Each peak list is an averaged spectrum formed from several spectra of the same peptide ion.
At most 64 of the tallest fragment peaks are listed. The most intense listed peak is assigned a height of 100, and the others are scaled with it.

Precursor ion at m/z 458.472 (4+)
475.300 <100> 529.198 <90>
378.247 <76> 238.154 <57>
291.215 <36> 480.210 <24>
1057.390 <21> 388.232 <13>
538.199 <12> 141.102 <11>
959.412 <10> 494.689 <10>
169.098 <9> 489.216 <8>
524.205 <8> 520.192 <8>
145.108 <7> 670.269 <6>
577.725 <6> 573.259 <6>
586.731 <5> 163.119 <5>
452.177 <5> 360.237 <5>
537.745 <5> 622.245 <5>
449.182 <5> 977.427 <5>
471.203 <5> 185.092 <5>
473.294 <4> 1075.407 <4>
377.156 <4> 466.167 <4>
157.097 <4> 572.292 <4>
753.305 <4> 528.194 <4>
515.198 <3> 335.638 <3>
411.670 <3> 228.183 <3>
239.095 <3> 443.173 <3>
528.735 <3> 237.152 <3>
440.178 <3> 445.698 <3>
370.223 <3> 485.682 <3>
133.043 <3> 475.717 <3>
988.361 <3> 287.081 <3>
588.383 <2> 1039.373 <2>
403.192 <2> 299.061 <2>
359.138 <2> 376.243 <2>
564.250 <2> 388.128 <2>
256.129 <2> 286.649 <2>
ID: (itraq4)-RS(ph)SDTC(cam)GSPALPSK(itraq4)
Match confidence: 0.60
Next best: (itraq4)-RSS(ph)DTC(cam)GSPALPSK(itraq4), 0.40
The peaks do not settle the modification site.
Peak assignments for the first candidate:
* 475.300 = y3
* 529.198 = b8-H2O^2
* 378.247 = y2
* 238.154 = y3^2
* 291.215 = y1
* 1057.390 = b8-H2O
* 538.199 = b8^2
* 141.102 = int PA-CO
* 494.689 = b7^2
* 169.098 = int PA
* 489.216 = b8-H3PO4^2
* 145.108 = whole tag
* 670.269 = b4
* 577.725 = b9-H2O^2
* 573.259 = b10-H3PO4^2
* 586.731 = b9^2
* 360.237 = y2-H2O
* 537.745 = b9-H3PO4^2
* 622.245 = b10^2
* 977.427 = b8-H3PO4
* 185.092 = int SP
* 1075.407 = b8
* 377.156 = b5-H2O^2
* 157.097 = int SP-CO
* 572.292 = b4-H3PO4
* 753.305 = b5-H2O
* 335.638 = b4^2
* 445.698 = b7-H3PO4^2
* 485.682 = b7-H2O^2
* 133.043 = Imm-C(cam)
* 988.361 = b7
* 588.383 = y4
* 256.129 = int SPA
* 286.649 = b4-H3PO4^2

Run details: The material is from Mus musculus. Fragmentation method: HCD.